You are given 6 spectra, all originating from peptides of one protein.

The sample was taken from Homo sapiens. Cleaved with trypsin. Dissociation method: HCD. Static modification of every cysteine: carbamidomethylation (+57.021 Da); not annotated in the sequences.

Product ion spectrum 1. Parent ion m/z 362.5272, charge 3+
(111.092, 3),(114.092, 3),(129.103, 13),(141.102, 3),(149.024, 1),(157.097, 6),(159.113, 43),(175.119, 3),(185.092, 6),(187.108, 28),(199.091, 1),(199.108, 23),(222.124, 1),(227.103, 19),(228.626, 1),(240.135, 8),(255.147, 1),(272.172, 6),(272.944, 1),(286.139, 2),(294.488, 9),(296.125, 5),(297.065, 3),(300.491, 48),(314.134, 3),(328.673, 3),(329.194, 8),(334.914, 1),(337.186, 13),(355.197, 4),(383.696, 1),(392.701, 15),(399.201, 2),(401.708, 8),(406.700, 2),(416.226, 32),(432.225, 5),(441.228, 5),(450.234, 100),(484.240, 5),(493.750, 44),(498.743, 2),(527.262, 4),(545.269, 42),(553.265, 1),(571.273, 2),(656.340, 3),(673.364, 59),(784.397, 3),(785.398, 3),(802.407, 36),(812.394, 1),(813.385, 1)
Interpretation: VSPEKESGPR - fairly confident, 90%
Peak assignments: y1 +R (175.119) | y2 +P (272.172) | y3 +G (329.194) | y4 +S (416.226) | y5 +E (545.269) | y6 +K (673.364) | y6^2 (337.186) | y7 +E (802.407) | y7^2 (401.708) | y8^2 +P (450.234) | y8^3 (300.491) | y9^2 +S (493.750) | b2 +VS (187.108) | y2-NH3 (255.147) | y4-NH3 (399.201) | y5-H2O (527.262) | y6-NH3 (656.340) | y6-NH3^2 (328.673) | y7-H2O (784.397) | y7-H2O^2 (392.701) | y8-H2O^2 (441.228) | a2 (159.113) | internal SP-CO (157.097) | internal SP (185.092) | internal PE-CO (199.108) | internal PE (227.103) | internal SPE-H2O (296.125) | internal SPE (314.134) | internal PEK (355.197) | internal PEKE (484.240) | internal PEKES (571.273)

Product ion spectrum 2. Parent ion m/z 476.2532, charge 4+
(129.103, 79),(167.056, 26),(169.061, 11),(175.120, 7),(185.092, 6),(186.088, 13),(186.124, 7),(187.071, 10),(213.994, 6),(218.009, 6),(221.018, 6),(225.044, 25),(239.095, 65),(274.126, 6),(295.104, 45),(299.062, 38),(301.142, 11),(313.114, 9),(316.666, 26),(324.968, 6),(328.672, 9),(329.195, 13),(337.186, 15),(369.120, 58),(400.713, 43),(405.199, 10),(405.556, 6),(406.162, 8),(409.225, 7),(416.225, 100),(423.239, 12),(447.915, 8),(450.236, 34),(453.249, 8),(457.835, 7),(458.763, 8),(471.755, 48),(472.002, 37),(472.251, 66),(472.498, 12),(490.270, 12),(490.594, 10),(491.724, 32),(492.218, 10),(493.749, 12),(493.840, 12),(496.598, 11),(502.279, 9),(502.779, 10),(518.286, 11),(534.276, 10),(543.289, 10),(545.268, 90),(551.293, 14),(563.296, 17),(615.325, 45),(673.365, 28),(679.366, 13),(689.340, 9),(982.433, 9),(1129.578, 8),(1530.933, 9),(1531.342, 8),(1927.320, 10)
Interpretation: (pyro)-QRHLNGKVSPEKESGPR - confident, 99%
Peak assignments: y1 +R (175.120) | y3 +GP (329.195) | y4 +S (416.225) | y5 +E (545.268) | y6 +K (673.365) | y6^2 (337.186) | y8^2 +PE (450.236) | y9^2 +S (493.749) | y10^2 +V (543.289) | b3 +(pyro)-QRH (405.199) | b4 +L (518.286) | b5^2 +N (316.666) | b6 +G (689.340) | b7^2 +K (409.225) | b8^2 +V (458.763) | b9^2 +S (502.279) | b11^2 +PE (615.325) | b12^2 +K (679.366) | b12^3 (453.249) | y6-NH3^2 (328.672) | y10-H2O^2 (534.276) | b7-NH3^2 (400.713) | precursor-H2O^4 (471.755) | precursor-NH3^4 (472.002) | internal SP (185.092) | internal GK (186.124) | precursor-NH3^4+i (472.251) | precursor-NH3^4+2i (472.498) | b9^2+i (502.779)

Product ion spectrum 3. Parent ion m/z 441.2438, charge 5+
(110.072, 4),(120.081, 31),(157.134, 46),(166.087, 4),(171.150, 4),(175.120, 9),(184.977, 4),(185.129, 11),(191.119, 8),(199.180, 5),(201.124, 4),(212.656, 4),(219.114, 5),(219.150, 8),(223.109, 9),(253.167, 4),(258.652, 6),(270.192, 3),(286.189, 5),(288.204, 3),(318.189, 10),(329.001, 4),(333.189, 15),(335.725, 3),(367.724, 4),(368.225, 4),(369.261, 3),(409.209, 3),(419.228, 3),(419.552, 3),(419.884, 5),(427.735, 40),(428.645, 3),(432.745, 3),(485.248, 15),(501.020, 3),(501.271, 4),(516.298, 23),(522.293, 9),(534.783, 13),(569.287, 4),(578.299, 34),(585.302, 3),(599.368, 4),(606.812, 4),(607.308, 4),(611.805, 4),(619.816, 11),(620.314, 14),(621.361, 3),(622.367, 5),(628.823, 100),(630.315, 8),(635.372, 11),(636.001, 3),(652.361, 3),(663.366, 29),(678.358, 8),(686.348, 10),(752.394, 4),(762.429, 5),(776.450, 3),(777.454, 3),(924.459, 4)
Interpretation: ALLRVM(ox)FVTSVDHLRDSAR - confident, 99%
Peak assignments: y1 +R (175.120) | y3 +SA (333.189) | y7^2 (427.735) | y8^2 +D (485.248) | y9^2 +V (534.783) | y10^2 +S (578.299) | y11^2 +T (628.823) | y11^3 (419.552) | y12^2 +V (678.358) | b2 +AL (185.129) | y11-H2O^2 (619.816) | y11-NH3^2 (620.314) | b4-NH3^2 (219.150) | a2 (157.134) | internal VT (201.124) | internal LR (270.192) | internal LRV (369.261) | internal LRVM(ox) (516.298) | H immonium (110.072) | F immonium (120.081) | y11^3+i (419.884)

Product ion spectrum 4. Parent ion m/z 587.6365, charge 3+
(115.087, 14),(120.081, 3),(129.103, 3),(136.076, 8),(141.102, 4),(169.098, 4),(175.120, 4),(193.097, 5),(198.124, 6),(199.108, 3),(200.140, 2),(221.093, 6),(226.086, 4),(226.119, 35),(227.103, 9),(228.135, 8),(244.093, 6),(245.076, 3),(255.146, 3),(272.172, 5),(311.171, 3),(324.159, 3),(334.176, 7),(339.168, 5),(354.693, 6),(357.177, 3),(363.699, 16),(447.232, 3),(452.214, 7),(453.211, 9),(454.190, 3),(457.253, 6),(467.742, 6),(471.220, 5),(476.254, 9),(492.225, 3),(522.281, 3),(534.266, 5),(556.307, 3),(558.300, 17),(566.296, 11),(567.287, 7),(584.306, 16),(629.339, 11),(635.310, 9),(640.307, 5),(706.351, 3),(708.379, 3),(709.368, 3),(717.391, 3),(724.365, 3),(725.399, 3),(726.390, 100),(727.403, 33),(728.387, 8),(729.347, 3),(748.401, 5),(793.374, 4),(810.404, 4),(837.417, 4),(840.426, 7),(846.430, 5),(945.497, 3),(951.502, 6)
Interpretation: ENLNLPEPQPATGQPR - confident, 99%
Peak assignments: y1 +R (175.120) | y2 +P (272.172) | y4 +GQ (457.253) | y5 +T (558.300) | y6 +A (629.339) | y7 +P (726.390) | y7^2 (363.699) | y9 +PQ (951.502) | y9^2 (476.254) | b2 +EN (244.093) | b3 +L (357.177) | b4 +N (471.220) | b5 +L (584.306) | b7 +PE (810.404) | y2-NH3 (255.146) | y7-H2O (708.379) | y7-NH3 (709.368) | y7-H2O^2 (354.693) | y8-NH3 (837.417) | y9-NH3^2 (467.742) | b2-H2O (226.086) | b3-H2O (339.168) | b4-H2O (453.211) | b4-NH3 (454.190) | b5-H2O (566.296) | b7-NH3 (793.374) | a5 (556.307) | internal PA-CO (141.102) | internal PA (169.098) | internal PQ-CO (198.124) | internal PE-CO (199.108) | internal NL-CO (200.140) | internal PQ (226.119) | internal PE (227.103) | internal NL (228.135) | internal PEP (324.159) | internal PEPQ (452.214)

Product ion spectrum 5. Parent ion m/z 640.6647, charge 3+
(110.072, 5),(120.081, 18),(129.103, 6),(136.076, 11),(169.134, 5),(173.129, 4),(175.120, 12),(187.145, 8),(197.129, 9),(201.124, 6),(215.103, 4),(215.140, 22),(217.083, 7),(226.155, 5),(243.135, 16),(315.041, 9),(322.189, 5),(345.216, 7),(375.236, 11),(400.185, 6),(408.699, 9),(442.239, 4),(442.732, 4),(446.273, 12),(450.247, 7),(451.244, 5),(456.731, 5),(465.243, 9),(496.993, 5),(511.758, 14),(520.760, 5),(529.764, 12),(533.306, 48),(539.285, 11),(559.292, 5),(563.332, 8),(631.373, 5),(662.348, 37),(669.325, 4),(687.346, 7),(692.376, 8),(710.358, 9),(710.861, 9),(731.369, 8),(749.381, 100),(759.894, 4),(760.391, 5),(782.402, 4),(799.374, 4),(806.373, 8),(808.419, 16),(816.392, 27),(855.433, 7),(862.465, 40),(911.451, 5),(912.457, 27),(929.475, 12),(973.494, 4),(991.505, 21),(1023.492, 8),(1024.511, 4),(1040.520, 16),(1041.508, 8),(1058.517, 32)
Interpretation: FPKGEQELEISESASLR - confident, 99%
Peak assignments: y1 +R (175.120) | y3 +SL (375.236) | y4 +A (446.273) | y5 +S (533.306) | y6 +E (662.348) | y7 +S (749.381) | y8 +I (862.465) | y9 +E (991.505) | b5 (559.292) | b6 +Q (687.346) | b7 +E (816.392) | b7^2 (408.699) | b8 +L (929.475) | b8^2 (465.243) | b9 +E (1058.517) | b9^2 (529.764) | y7-H2O (731.369) | y9-H2O (973.494) | b7-NH3^2 (400.185) | b8-NH3 (912.457) | b8-NH3^2 (456.731) | b9-H2O^2 (520.760) | internal IS-CO (173.129) | internal IS (201.124) | internal EL-CO (215.140) | internal SE (217.083) | internal PK (226.155) | internal EL (243.135) | internal PKGEQE (669.325) | F immonium (120.081)

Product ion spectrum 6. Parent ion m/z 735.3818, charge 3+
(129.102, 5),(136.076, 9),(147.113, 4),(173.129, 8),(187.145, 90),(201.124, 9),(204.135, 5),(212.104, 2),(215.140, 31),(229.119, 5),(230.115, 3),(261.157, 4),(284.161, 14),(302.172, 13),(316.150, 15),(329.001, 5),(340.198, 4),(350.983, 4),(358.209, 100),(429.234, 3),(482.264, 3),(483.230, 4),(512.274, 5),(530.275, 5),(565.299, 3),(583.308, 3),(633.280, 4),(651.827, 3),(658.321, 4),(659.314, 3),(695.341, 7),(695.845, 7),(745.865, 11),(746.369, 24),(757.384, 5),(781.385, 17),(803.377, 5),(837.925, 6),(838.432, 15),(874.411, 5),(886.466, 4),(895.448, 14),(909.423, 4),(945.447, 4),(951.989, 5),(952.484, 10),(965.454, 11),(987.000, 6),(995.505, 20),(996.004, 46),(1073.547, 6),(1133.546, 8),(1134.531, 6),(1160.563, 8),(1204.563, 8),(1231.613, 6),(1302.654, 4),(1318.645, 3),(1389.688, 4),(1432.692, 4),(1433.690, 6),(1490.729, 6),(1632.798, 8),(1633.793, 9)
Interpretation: TLSLDLATSAASGMKVQGDPGGK - confident, 99%
Peak assignments: y1 +K (147.113) | y2 +G (204.135) | y3 +G (261.157) | y4 +P (358.209) | y7 +QGD (658.321) | y8 +V (757.384) | y11 +GMK (1073.547) | y12 +S (1160.563) | y13 +A (1231.613) | y14 +A (1302.654) | y14^2 (651.827) | y15 +S (1389.688) | y15^2 (695.341) | y16 +T (1490.729) | y16^2 (745.865) | y17^2 +A (781.385) | y19^2 +DL (895.448) | y20^2 +L (951.989) | y21^2 +S (995.505) | b2 +TL (215.140) | b3 +S (302.172) | b5 +LD (530.275) | b17^2 (837.925) | y1-H2O (129.102) | y4-H2O (340.198) | y21-NH3^2 (987.000) | b3-H2O (284.161) | b5-H2O (512.274) | a2 (187.145) | internal LS-CO (173.129) | internal LS (201.124) | internal PGG (212.104) | internal LD (229.119) | internal SAA (230.115) | internal SLD (316.150) | internal LSLD (429.234) | y15^2+i (695.845) | y20^2+i (952.484) | y21^2+i (996.004)

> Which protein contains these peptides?
Protocadherin-12 (PCDH12, Q9NPG4).

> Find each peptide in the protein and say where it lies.
FPKGEQELEISESASLR (135-151), ALLRVMFVTSVDHLRDSAR (689-707), ENLNLPEPQPATGQPR (861-876), QRHLNGKVSPEKESGPR (913-929), VSPEKESGPR (920-929), TLSLDLATSAASGMKVQGDPGGK (1145-1167).

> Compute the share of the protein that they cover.
92 of 1184 amino acid residues (8%).